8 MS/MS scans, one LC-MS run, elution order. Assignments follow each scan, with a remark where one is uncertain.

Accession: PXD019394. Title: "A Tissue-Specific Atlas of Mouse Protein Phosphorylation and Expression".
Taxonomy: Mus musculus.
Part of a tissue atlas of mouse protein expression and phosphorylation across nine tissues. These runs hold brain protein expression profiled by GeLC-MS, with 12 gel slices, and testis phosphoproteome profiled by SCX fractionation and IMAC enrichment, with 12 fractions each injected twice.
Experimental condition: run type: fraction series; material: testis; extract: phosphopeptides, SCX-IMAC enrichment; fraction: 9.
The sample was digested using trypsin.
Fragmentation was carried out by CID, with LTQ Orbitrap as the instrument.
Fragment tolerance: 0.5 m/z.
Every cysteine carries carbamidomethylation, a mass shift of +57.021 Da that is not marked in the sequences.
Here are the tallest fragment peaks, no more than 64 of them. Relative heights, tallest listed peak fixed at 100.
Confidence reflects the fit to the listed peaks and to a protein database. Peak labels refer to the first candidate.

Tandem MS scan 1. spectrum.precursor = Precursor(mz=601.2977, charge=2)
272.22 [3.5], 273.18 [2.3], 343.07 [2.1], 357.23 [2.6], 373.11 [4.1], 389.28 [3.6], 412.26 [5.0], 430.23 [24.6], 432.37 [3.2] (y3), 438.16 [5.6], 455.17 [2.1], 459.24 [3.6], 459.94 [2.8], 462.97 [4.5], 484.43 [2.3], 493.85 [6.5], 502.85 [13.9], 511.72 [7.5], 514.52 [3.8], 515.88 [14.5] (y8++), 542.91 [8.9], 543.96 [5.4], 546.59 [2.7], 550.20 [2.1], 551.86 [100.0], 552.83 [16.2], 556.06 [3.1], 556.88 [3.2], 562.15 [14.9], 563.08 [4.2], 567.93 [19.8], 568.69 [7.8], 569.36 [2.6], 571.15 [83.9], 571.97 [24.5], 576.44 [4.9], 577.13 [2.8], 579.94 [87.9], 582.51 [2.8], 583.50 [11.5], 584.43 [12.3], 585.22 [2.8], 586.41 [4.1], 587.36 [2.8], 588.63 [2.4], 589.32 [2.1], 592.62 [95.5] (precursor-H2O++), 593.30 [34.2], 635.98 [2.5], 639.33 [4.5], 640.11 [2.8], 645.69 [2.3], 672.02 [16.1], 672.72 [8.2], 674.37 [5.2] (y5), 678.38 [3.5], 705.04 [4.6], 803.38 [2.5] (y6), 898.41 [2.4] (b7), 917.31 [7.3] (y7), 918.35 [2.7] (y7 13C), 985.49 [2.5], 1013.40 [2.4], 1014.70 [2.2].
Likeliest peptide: [Carbamyl]-QLNENKQER
Reliability: 0.70

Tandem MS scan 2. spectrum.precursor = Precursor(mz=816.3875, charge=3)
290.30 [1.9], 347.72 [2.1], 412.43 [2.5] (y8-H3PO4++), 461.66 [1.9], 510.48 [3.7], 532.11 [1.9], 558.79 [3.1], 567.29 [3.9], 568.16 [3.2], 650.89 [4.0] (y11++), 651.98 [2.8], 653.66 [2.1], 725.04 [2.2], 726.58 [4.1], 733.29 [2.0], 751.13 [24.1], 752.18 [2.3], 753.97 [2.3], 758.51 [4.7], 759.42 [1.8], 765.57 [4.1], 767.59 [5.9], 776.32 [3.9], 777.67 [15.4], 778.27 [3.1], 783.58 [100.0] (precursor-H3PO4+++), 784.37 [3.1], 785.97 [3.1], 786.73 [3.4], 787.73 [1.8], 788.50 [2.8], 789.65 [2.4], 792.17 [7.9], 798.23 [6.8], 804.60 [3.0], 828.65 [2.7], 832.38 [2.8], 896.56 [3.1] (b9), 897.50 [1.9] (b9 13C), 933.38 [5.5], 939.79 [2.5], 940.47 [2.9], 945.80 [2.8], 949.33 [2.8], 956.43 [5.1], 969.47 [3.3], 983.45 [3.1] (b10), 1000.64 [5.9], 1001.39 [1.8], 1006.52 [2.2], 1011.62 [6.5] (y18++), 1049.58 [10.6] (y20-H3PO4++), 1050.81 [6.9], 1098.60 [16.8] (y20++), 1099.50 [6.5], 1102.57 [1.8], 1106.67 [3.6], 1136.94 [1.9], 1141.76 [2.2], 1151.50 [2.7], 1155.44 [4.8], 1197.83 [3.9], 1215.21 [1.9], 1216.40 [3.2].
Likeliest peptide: HLSSSTVAISYS[Phospho]PDRALGS[Phospho]PLK isolated at M+1
Reliability: 0.90
Runners-up: HLSSSTVAIS[Phospho]YSPDRALGS[Phospho]PLK isolated at M+1 [0.05]

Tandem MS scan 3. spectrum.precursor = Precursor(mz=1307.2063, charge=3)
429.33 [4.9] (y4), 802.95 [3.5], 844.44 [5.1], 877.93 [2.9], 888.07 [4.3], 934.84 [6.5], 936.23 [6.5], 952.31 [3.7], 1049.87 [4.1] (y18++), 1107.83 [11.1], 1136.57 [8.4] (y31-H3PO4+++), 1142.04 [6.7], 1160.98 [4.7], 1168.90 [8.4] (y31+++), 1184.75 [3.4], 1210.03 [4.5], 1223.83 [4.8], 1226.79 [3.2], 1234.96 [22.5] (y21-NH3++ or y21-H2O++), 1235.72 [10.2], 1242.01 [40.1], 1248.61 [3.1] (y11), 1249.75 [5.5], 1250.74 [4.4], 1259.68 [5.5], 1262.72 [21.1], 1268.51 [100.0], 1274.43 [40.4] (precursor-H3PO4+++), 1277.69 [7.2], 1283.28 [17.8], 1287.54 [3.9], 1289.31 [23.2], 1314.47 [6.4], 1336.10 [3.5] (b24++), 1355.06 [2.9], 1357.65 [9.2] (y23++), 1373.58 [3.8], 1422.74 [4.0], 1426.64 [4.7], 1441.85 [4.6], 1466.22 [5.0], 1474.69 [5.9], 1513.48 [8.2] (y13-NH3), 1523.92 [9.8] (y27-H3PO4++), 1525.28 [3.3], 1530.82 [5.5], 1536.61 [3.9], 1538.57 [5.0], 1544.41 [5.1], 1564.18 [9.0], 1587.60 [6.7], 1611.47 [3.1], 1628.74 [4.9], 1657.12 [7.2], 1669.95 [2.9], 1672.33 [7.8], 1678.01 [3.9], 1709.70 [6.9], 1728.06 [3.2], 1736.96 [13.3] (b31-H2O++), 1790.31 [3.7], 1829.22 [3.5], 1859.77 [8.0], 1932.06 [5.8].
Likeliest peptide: ELGDSSGEGPEFVEEEEEVALRS[Phospho]DSEGSDYT[Phospho]PGKK isolated at M+1
Reliability: 0.20
Runners-up: ELGDSSGEGPEFVEEEEEVALRS[Phospho]DS[Phospho]EGSDYTPGKK isolated at M+1 [0.10]; ELGDSSGEGPEFVEEEEEVALRS[Phospho]DSEGS[Phospho]DYTPGKK isolated at M+1 [0.10]; ELGDSSGEGPEFVEEEEEVALRSDS[Phospho]EGSDYT[Phospho]PGKK isolated at M+1 [0.05]

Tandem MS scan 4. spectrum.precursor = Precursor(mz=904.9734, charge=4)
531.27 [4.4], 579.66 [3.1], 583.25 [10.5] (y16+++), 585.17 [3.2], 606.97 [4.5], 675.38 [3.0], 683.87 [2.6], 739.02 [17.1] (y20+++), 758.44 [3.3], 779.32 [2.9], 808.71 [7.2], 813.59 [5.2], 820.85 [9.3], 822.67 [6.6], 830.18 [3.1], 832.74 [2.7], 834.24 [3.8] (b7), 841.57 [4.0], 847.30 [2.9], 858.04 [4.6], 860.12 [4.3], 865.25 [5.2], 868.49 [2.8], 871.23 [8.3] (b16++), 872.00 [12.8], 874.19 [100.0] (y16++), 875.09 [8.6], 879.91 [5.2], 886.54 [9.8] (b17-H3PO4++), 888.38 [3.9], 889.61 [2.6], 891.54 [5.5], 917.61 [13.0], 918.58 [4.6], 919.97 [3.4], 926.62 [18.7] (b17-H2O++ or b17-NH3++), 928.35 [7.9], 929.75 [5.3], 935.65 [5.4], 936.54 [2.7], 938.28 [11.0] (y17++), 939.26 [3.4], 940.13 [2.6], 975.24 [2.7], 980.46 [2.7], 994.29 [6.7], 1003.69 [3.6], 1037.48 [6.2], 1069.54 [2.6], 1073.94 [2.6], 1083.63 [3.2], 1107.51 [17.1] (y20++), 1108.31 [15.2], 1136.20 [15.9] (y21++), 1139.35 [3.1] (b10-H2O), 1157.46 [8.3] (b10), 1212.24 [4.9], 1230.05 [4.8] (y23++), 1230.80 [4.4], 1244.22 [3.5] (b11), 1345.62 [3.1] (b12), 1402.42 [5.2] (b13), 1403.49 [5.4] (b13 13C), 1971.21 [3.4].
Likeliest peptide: S[Phospho]PNKTPEPLISTGPELQPPTSIEQPVIPKPTSR isolated at M+1
Reliability: 0.55
Runners-up: SPNKT[Phospho]PEPLISTGPELQPPTSIEQPVIPKPTSR isolated at M+1 [0.35]

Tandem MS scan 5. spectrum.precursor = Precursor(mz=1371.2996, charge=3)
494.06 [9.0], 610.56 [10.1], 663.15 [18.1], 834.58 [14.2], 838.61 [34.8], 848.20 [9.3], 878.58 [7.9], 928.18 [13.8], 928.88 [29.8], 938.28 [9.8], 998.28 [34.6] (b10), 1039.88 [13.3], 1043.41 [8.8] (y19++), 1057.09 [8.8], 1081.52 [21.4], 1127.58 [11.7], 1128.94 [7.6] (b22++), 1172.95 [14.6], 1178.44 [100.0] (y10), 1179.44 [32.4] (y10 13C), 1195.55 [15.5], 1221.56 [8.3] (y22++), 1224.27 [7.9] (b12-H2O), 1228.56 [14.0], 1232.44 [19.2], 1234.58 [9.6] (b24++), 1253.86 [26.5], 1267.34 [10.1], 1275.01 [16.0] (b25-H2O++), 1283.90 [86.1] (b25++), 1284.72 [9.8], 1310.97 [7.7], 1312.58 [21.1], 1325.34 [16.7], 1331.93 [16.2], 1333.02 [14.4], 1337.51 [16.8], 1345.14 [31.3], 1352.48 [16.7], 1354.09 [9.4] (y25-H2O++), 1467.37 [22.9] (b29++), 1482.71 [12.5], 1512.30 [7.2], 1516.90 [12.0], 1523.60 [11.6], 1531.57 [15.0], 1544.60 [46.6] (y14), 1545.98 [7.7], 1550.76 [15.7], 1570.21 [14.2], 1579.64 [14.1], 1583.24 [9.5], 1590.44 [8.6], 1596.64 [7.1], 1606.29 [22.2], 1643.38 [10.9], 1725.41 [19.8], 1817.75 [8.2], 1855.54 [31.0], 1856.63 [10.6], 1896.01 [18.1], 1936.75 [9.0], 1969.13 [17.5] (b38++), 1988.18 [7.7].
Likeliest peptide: ADGKQEQAAVEDSGPGEINEDDPDVPAVVPLSEYDAVER isolated at M+1
Reliability: 0.85

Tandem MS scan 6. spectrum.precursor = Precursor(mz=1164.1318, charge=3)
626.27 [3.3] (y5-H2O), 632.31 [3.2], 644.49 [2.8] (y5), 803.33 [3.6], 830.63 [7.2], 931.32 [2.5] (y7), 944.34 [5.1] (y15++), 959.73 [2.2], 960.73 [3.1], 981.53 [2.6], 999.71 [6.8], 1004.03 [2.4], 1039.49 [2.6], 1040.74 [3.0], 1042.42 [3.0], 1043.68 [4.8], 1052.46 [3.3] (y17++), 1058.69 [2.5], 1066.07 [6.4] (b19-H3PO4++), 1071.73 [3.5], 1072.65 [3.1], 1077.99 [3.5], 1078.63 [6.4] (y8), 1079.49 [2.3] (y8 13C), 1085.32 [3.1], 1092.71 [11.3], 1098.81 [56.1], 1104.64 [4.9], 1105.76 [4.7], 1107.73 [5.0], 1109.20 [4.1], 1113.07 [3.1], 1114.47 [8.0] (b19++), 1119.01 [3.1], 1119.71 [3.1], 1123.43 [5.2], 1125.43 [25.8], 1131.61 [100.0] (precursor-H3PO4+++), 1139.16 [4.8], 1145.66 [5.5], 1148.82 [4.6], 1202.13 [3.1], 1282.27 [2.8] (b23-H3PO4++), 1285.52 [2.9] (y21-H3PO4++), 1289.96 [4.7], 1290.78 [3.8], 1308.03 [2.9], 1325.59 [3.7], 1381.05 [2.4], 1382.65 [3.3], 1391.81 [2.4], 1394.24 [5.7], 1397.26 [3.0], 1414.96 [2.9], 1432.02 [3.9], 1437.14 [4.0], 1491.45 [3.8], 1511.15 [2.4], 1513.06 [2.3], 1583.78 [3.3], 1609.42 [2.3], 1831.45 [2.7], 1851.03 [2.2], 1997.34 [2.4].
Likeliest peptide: GPTLS[Phospho]SSLMHS[Phospho]ESELDS[Phospho]DDAIFTWPDREK
Reliability: 0.10
Runners-up: GPTLS[Phospho]SSLMHSES[Phospho]ELDS[Phospho]DDAIFTWPDREK [0.10]; GPTLSS[Phospho]SLMHS[Phospho]ESELDS[Phospho]DDAIFTWPDREK [0.10]; GPTLSS[Phospho]SLMHSES[Phospho]ELDS[Phospho]DDAIFTWPDREK [0.10]

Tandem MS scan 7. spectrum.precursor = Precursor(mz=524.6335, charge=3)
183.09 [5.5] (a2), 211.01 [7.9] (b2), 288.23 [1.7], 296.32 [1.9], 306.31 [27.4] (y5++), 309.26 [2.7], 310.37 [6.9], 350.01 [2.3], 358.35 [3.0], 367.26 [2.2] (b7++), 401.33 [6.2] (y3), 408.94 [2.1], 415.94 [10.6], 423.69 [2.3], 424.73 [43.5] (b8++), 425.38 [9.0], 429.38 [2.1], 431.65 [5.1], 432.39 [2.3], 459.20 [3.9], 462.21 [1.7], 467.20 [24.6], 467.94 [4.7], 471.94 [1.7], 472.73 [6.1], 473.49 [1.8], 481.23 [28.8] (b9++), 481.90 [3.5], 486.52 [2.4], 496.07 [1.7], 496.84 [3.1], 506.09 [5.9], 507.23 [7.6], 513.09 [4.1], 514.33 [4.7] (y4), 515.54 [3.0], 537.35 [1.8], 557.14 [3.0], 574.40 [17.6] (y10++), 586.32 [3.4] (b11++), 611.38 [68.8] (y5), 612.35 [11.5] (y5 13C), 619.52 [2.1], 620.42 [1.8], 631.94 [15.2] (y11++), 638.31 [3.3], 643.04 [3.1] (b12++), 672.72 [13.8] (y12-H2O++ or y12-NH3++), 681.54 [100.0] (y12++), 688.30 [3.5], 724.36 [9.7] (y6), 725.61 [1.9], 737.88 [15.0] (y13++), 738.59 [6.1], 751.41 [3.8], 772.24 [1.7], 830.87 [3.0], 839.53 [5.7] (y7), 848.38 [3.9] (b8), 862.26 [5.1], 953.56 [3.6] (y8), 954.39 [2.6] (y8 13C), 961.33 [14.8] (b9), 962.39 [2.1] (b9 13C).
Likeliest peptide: PLVDGHNDLPLLLR
Reliability: 0.99

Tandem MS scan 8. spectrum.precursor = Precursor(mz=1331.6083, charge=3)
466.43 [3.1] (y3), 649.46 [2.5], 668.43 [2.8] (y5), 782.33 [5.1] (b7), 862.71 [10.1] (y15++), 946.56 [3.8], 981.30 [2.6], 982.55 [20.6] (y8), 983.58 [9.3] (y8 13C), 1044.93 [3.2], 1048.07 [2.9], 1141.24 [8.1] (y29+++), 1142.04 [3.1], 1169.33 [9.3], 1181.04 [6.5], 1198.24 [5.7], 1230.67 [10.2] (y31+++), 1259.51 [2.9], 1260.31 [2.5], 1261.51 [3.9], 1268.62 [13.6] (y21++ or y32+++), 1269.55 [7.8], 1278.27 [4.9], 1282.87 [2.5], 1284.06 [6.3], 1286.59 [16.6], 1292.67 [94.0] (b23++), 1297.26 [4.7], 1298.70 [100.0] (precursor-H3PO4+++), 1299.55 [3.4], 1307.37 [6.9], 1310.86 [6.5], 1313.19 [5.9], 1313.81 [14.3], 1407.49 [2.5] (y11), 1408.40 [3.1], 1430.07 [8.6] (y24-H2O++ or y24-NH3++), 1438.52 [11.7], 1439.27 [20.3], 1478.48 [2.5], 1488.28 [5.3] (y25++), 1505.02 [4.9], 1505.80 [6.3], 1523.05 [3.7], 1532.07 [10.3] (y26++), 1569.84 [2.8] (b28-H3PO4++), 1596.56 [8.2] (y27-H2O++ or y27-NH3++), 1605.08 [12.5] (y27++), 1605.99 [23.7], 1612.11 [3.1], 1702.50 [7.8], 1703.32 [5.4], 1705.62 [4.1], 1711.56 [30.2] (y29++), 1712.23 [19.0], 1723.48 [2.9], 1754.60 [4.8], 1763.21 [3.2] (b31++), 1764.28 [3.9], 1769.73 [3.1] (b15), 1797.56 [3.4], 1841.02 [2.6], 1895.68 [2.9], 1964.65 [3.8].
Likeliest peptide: TSLST[Phospho]PDFSVPKDWQQELQGAGMFYDNISSDYKR isolated at M+2
Reliability: 0.35
Runners-up: TSLS[Phospho]TPDFSVPKDWQQELQGAGMFYDNISSDYKR isolated at M+2 [0.25]; TS[Phospho]LSTPDFSVPKDWQQELQGAGMFYDNISSDYKR isolated at M+2 [0.25]; T[Phospho]SLSTPDFSVPKDWQQELQGAGMFYDNISSDYKR isolated at M+2 [0.10]